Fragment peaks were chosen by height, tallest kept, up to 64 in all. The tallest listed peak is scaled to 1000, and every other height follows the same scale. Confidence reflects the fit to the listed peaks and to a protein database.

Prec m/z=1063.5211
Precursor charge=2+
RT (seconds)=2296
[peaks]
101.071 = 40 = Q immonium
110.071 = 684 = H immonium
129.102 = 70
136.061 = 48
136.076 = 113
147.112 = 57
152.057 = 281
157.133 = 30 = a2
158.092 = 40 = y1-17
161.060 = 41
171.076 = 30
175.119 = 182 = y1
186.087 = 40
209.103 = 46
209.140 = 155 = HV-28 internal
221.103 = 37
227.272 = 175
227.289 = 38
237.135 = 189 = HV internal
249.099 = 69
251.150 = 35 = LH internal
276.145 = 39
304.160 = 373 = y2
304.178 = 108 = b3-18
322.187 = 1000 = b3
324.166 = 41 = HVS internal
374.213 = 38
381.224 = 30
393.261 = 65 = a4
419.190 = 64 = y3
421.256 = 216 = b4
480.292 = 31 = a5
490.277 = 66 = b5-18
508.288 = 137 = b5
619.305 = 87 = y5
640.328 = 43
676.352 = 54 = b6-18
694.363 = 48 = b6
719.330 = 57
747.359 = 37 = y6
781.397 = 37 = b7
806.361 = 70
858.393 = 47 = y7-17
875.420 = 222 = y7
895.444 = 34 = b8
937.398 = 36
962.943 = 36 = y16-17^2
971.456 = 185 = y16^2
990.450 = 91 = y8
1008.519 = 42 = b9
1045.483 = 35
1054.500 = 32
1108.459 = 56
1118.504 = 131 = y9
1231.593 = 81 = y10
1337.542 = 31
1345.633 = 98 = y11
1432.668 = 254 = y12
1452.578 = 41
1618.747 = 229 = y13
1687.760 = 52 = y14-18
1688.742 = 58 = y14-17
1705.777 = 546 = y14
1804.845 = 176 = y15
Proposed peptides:
- ALHVSWSNLQDQQSIDER: almost certain
PTMs: none
Elemental formula: C90H140N28O32
Share of listed intensity explained: 79%
Bond coverage: 15 of 17
Neutral mass: 2125.028 Da
Cleavage: one end was not made by the enzyme
Order not shown by the fragments: A1-L2, S14-I15

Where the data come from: The protease used was trypsin. Fragment ions were generated by HCD.